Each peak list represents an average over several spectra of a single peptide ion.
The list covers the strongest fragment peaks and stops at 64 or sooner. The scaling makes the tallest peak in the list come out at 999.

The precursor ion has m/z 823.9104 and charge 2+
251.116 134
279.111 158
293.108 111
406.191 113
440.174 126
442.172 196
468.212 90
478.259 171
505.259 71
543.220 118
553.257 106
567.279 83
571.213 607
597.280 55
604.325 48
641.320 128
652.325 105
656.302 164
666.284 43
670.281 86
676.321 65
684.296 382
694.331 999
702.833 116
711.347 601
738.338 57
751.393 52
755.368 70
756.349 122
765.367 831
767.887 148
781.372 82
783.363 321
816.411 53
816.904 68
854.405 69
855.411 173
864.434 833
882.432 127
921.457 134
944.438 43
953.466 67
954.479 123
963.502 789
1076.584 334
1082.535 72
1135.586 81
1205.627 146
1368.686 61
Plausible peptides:
#1 MFYEIVVAPGYTEK [almost certain, 99%]
Formula: C78H115N15O22S
Identified fragments:
- 597.280: y_5+
- 694.331: y_6+
- 765.367: y_7+
- 864.434: y_8+
- 963.502: y_9+
- 1076.584: y_10+
- 1205.627: y_11+
- 1368.686: y_12+
- 279.111: b_2+
- 442.172: b_3+
- 571.213: b_4+
- 684.296: b_5+
- 783.363: b_6+
- 882.432: b_7+
- 953.466: b_8+
- 676.321: y_6-H2O+
- 666.284: b_5-H2O+
- 251.116: a_2+
- 543.220: a_4+
- 656.302: a_5+
- 755.368: a_6+
- 293.108: internal-YE
- 406.191: internal-YEI
- 440.174: internal-FYE
- 505.259: internal-YEIV
- 553.257: internal-FYEI

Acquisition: The sample comes from Zea mays. Fragmented by CID.